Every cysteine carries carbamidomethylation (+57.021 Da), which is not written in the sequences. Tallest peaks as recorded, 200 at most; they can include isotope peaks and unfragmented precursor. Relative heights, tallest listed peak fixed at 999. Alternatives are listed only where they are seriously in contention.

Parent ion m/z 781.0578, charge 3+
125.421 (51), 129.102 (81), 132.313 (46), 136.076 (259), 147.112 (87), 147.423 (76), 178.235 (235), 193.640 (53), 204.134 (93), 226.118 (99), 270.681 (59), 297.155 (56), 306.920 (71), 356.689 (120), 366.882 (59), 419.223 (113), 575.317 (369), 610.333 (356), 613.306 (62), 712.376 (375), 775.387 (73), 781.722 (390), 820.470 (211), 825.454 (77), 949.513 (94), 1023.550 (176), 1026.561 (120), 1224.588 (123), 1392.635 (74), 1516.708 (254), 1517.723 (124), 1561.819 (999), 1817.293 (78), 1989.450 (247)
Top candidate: RPINEPLEGW(+31.99)YEIHGVSQGK
Match probability: 85%
Could also be: none
Modifications: dioxidation on W10; Formula: C104H157N29O33; Precursor error: +0.7 ppm; Bonds covered: 10 of 19; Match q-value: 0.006; Source protein: Uncharacterized protein LOC113502037 (LOC113502037, A0A7E5WGF5); Location: 66-85; Order not fixed by the main ion series: R1-E5, P6-L7, G9-W10, Y11-E12, G15-V16, S17-Q18
Marked peaks:
129.102,y1-H2O
136.076,imm Y
147.112,y1
204.134,y2
297.155,b5-NH3++
356.689,y7++
419.223,y4
575.317,y6
610.333,b5
712.376,y7
775.387,p-NH3+++
820.470,b7
825.454,y8
949.513,b8
1224.588,b10
1392.635,y12
1516.708,b12
1517.723,b12 13C

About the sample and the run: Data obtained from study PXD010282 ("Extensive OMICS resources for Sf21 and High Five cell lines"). The study's record names Spodoptera frugiperda and Trichoplusia ni. Experimental condition: strain: High Five; material: cells; extract: tryptic peptides, high pH reversed-phase prefractionated; method: MaxQuant Andromeda peak list, HCD FTMS. Digestion of the proteins employed trypsin. Peaks come from MaxQuant's processed lists, in which most multiply charged fragments are given as 1+.